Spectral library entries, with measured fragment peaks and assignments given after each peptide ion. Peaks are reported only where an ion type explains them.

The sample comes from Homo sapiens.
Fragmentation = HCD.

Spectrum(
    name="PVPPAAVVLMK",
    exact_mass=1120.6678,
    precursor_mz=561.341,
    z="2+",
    MZ=[129.103,130.087,141.102,143.118,147.113,169.097,169.134,171.113,195.112,197.129,240.134,266.150,278.153,391.236,414.754,436.255,438.271,463.281,490.307,535.326,551.352,660.411,731.451,828.501,925.553],
    rel_int=[92,22,11,59,92,21,280,32,19,111,25,27,62,20,232,33,27,1000,19,70,18,20,58,201,208],
    ion=["y1-H2O","y1-NH3","internal PA-CO","internal AV-CO","y1","internal PA","a2","internal AV","internal PP","b2","internal PAA","internal PPA","y2","b4","y8++","internal PPAAV","internal PAAVV","y9++","y4","internal PPAAVV","internal PAAVVL","y6","b8","y8","y9"]
)
Estimated probability: 99%

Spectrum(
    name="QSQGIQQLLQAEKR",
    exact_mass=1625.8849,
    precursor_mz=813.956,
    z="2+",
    MZ=[175.121,198.089,303.217,327.133,384.154,497.241,503.299,631.360,744.443,804.950,857.526,985.587,1113.649,1283.744],
    rel_int=[367,281,1000,237,962,279,745,342,956,393,365,337,812,332],
    ion=["y1","b2-H2O","y2","b3-NH3","b4-NH3","b5-NH3","y4","y5","y6","p-H2O++","y7","y8","y9","y11"]
)
Estimated probability: 99%

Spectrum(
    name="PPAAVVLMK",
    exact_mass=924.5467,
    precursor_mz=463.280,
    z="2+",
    MZ=[129.102,130.086,147.113,240.134,242.149,260.143,266.149,278.153,337.187,339.203,391.239,414.753,436.254,438.270,535.325,551.356,589.371,648.405,660.411,731.448,828.495],
    rel_int=[642,556,1000,196,102,78,77,722,116,128,448,732,394,153,420,299,112,545,449,387,774],
    ion=["y1-H2O","y1-NH3","y1","internal PAA","internal AAV","y2-H2O","b3","y2","b4","internal PAAV","y3","y8++","b5","internal PAAVV","b6","internal PAAVVL","y5","b7","y6","y7","y8"]
)
Estimated probability: 99%

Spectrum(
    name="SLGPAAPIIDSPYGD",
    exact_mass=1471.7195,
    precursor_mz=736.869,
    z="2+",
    MZ=[134.045,136.076,155.081,169.097,173.056,173.128,183.149,185.092,191.066,201.123,211.144,221.092,226.118,233.128,240.134,258.145,261.123,297.156,318.145,324.229,354.129,408.224,413.202,426.234,433.172,439.255,451.182,463.181,469.277,479.260,497.272,520.203,526.287,538.214,653.242,689.401,707.408,766.321,820.492,935.514,958.448,976.460,1004.542,1022.552],
    rel_int=[144,165,64,47,46,104,82,49,220,80,113,63,121,318,86,55,304,112,114,59,143,156,53,81,59,197,1000,47,153,496,339,117,194,276,56,48,161,105,98,49,80,342,194,148],
    ion=["y1","immonium Y","internal GP","internal PA","y2-H2O","a2","internal PI-CO","internal SP","y2","b2","internal PI","internal YG","internal GPA","internal PY-CO","b3-H2O","b3","internal PY","internal GPAA","internal PYG","internal PII","y3","b5-H2O","internal IDSP","b5","y4-H2O","internal PIID","y4","internal DSPY","a6","b6-H2O","b6","y5-H2O","internal PIIDS","y5","y6","b8-H2O","b8","y7","b9","b10","y9-H2O","y9","b11-H2O","b11"]
)
Estimated probability: 99%

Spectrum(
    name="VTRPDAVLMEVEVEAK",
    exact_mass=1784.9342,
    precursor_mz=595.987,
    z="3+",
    MZ=[129.103,130.087,147.113,183.114,200.140,201.123,211.108,217.137,218.151,229.119,233.096,245.133,261.091,284.126,300.156,328.187,329.183,340.152,347.193,357.224,358.162,360.160,370.209,374.174,383.194,426.752,429.197,446.262,457.231,489.204,492.271,557.297,569.306,575.306,640.343,674.374,711.418,739.412,785.407,803.417,824.499,852.496,934.458,983.537,1047.540,1084.586,1112.575],
    rel_int=[46,23,61,41,14,71,36,104,168,99,64,61,147,26,27,26,123,62,131,49,86,31,81,39,28,86,23,181,40,46,29,65,168,271,468,392,161,1000,75,490,125,674,390,126,103,26,100],
    ion=["y1-H2O","y1-NH3","y1","b2-H2O","y2-H2O","b2","internal EV-H2O","internal LM-CO","y2","internal EV","internal ME-CO","internal LM","internal ME","internal PDA","internal VEA","internal VEV","y3-H2O","internal EVE-H2O","y3","b3","internal EVE","internal MEV","b7++","internal LME","internal PDAV","b8++","internal EVEA","y4","internal EVEV","internal MEVE","b9++","y5-H2O","b5","y5","b6","y6","a7","b7","y7-H2O","y7","a8","b8","y8","b9","y9","a10","b10"]
)
Estimated probability: 99%